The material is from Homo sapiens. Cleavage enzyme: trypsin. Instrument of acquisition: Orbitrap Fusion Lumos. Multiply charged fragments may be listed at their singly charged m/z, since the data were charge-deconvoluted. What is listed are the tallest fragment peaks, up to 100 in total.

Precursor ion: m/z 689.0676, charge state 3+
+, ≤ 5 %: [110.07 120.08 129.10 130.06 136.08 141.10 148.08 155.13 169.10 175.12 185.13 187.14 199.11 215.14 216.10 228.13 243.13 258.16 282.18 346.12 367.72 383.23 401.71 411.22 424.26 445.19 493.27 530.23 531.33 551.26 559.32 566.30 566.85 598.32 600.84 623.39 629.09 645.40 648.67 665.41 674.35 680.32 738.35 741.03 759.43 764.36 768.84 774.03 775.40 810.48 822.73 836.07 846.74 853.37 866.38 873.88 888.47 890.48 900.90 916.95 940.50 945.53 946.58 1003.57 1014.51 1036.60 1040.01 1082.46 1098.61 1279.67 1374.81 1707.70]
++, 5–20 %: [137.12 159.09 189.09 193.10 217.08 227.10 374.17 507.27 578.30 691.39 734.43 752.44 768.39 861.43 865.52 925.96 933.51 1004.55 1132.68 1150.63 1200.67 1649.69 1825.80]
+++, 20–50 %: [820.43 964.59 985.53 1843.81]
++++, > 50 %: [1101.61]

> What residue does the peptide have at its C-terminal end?
That is arginine (R).

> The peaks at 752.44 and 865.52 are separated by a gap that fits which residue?
Gap: 113.08 | Match: leucine or isoleucine (L/I) | Residue mass: 113.08

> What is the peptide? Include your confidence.
K[Label:13C(6)15N(2)]ISSIQSIVPALEIANAHR[Label:13C(6)15N(4)], 99%

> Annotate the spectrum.
imm(H) = 110.07 | internal PA-CO = 141.10 | internal PA = 169.10 | y1 = 185.13 | internal LE-CO = 215.14 | internal QS = 216.10 | internal LE = 243.13 | internal PAL = 282.18 | b7-H2O²⁺ = 367.72 | y7-H2O²⁺ = 401.71 | internal PALE = 411.22 | y4 = 507.27 | b10²⁺ = 531.33 | b11²⁺ = 566.85 | y5 = 578.30 | y11²⁺ = 600.84 | b12²⁺ = 623.39 | b6 = 665.41 | y6 = 691.39 | b7-H2O = 734.43 | b7 = 752.44 | y7 = 820.43 | b8 = 865.52 | y8 = 933.51 | b9-H2O = 946.58 | b9 = 964.59 | y9 = 1004.55 | y10 = 1101.61 | b11 = 1132.68 | y11 = 1200.67 | b13 = 1374.81

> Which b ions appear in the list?
b6, b7, b8, b9, b10, b11, b12 and b13.

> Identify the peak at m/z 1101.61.
That's y10 at m/z 1101.61, in other words the last 10 residues (PALEIANAHR), charge 1+.

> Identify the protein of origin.
60 kDa heat shock protein, mitochondrial (HSPD1, P10809), residues 250 to 268.